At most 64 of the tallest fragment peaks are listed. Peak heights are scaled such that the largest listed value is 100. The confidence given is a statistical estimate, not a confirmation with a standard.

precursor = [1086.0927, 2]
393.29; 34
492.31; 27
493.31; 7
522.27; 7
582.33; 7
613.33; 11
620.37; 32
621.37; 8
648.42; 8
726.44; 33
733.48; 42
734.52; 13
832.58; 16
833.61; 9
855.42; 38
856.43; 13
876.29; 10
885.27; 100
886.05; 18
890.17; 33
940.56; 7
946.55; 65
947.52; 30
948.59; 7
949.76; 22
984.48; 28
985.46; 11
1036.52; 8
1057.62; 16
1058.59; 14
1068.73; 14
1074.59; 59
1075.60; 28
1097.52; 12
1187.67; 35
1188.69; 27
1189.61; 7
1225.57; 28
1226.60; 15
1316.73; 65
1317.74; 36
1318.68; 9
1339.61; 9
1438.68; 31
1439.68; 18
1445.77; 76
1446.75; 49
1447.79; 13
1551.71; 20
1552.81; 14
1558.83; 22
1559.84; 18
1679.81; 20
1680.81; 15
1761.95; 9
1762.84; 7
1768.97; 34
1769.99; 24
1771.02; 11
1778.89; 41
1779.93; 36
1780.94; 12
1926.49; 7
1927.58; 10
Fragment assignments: y3 +FVK 393.29, y4 +V 492.31, y5 +Q 620.37, y6 +L 733.48, y7 +V 832.58, y8 +N 946.55, y9 +Q 1074.59, y10 +I 1187.67, y11 +E 1316.73, y12 +E 1445.77, y13 +L 1558.83, y15 +PL 1768.97, y15²⁺ 885.27, y16²⁺ +E 949.76, b5 613.33, b6 +L 726.44, b7 +E 855.42, b8 +E 984.48, b9 +I 1097.52, b10 +Q 1225.57, b11 +N 1339.61, b12 +V 1438.68, b13 +L 1551.71, b14 +Q 1679.81, b15 +V 1778.89, y9-NH3 1057.62, y16-H2O²⁺ 940.56, b15-NH3 1761.95, y4 isotope 493.31, y5 isotope 621.37, y6 isotope 734.52, y7 isotope 833.61, b7 isotope 856.43, y8 isotope 947.52, b8 isotope 985.46, y9-NH3 isotope 1058.59, y9 isotope 1075.60, y10 isotope 1188.69, b10 isotope 1226.60, y11 isotope 1317.74, b12 isotope 1439.68, y12 isotope 1446.75, b13 isotope 1552.81, y13 isotope 1559.84, b14 isotope 1680.81, b15-NH3 isotope 1762.84, y15 isotope 1769.99, b15 isotope 1779.93
Ranked matches:
1. LC[Carbamidomethyl]EPLLEEIQNVLQVFVK	99%
Theoretical neutral mass: 2170.1708 Da
Share of listed intensity explained: 88%
Protein: Platelet-activating factor acetylhydrolase IB subunit beta (CGI_10028126, K1QNQ0)
Organism: Magallana gigas
Measured neutral mass: 2170.171 Da
Residues whose order the peaks leave open: L1-C2, P4-L5, F16-K18

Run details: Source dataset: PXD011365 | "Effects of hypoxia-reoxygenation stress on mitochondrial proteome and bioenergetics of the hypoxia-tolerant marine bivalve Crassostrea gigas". Sample organism: Magallana gigas. Sample conditions: material: gill mitochondria; extract: phosphoprotein-enriched mitochondrial proteins. Cleaved with trypsin. Low-resolution MS/MS; allow 0.5 m/z on fragment masses.